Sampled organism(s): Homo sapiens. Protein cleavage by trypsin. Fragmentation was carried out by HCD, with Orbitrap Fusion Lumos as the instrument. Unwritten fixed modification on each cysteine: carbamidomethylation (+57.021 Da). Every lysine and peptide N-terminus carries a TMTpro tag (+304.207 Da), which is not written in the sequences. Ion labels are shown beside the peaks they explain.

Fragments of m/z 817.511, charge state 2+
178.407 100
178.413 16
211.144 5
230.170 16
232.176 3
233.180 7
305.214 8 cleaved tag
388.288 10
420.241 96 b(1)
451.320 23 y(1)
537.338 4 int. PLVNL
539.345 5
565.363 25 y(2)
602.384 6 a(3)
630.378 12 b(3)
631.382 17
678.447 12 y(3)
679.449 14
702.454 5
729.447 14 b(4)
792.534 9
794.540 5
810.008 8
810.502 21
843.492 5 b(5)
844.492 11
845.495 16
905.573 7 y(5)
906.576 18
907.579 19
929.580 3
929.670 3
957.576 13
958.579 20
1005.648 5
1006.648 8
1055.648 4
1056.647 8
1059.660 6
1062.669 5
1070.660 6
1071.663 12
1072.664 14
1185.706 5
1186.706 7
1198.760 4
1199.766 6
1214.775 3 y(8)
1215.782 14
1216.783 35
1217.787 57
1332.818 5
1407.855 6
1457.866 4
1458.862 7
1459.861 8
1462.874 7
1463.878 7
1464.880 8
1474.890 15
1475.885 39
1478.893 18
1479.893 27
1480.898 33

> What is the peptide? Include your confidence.
DPLVNLINK
Match probability: 0.99

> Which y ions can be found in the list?
y1, y2, y3, y5 and y8.